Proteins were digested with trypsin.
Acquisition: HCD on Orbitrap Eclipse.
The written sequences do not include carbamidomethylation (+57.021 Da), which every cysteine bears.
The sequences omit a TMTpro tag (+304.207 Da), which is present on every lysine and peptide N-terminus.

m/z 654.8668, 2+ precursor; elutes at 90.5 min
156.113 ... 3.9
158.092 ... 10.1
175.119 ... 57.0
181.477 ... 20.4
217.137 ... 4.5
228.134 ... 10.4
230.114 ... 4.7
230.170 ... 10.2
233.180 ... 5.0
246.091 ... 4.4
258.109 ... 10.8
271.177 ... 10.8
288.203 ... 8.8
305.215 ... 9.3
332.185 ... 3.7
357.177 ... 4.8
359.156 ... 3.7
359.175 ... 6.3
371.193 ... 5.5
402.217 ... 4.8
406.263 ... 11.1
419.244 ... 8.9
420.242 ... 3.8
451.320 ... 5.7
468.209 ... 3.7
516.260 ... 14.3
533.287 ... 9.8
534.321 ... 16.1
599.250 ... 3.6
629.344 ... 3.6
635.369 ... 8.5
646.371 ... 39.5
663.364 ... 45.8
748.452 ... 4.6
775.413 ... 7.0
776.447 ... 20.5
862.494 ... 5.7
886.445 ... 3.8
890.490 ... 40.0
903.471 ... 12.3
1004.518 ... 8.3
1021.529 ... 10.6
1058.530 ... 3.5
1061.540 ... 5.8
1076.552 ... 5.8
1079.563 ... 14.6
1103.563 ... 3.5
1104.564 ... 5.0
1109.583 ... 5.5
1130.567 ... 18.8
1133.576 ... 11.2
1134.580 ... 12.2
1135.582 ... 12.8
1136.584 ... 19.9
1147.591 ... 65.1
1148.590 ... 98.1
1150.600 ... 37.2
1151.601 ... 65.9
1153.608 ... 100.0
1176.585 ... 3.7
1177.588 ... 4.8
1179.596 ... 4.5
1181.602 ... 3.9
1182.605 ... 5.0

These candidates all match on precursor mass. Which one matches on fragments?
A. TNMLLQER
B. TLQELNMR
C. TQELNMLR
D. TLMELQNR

(C)
The number of matched b and y ions is 3 for A, 5 for B, 13 for C and 3 for D.

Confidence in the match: 0.99
Ions assigned: 158.092 -> y1-NH3, 175.119 -> y1, 271.177 -> y2-NH3, 288.203 -> y2, 305.215 -> tag ion, 357.177 -> internal ELN, 359.175 -> internal LNM, 371.193 -> internal QEL, 402.217 -> y3-NH3, 406.263 -> b1, 419.244 -> y3, 516.260 -> y4-NH3, 533.287 -> y4, 534.321 -> b2, 629.344 -> y5-NH3, 635.369 -> a3, 646.371 -> y5, 663.364 -> b3, 748.452 -> a4, 775.413 -> y6, 776.447 -> b4, 862.494 -> a5, 886.445 -> y7-NH3, 890.490 -> b5, 903.471 -> y7, 1021.529 -> b6